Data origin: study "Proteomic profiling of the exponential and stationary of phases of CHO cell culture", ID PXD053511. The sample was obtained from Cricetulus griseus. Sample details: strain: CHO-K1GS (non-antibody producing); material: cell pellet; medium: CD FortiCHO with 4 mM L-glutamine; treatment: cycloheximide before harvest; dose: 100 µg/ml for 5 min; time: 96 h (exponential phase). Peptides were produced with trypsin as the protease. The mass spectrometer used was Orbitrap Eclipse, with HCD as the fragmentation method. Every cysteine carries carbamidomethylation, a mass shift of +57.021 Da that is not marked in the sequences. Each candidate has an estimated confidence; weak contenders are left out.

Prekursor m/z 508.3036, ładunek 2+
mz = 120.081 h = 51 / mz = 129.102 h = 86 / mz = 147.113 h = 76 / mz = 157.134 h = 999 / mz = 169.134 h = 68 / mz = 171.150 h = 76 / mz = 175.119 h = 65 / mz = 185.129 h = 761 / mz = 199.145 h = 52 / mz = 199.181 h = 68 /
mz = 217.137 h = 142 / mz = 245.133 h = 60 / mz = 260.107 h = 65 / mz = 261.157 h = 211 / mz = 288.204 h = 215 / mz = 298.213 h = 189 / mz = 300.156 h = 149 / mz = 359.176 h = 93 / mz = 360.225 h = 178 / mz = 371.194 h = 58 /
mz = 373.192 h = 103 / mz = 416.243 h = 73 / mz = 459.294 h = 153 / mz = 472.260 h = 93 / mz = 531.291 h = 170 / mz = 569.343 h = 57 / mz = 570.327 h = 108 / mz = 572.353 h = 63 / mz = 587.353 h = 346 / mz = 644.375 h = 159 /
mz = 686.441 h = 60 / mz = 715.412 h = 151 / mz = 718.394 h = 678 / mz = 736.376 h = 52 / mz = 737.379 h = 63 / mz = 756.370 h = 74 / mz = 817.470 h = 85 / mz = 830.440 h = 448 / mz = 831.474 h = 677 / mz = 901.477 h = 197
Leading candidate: ALLMQVVNK
Estimated probability: 99%
Mods: none; Theoretical neutral mass: 1014.5896 Da; Precursor mass error: +3.0 ppm; Explained intensity: 70%; Bonds covered: 7 of 8; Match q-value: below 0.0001; Species: Cricetulus griseus; Stretches of unproven order: A1-L2
What each peak is:
147.11: y1
261.16: y2
360.23: y3
459.29: y4
587.35: y5
718.39: y6
831.47: y7
416.24: y7++
185.13: b2
298.21: b3
129.10: y1-H2O
570.33: y5-NH3
157.13: a2
171.15: internal VV-CO
199.15: internal VV
217.14: internal LM-CO
245.13: internal LM
260.11: internal MQ
359.18: internal MQV
373.19: internal LMQ
472.26: internal LMQV
Probably mixed in: LADALQDLR [z=2] - y1 175.12, y2 288.20, b3 300.16, b4 371.19, y4 531.29, y5 644.38, y6 715.41, y7 830.44, y8 901.48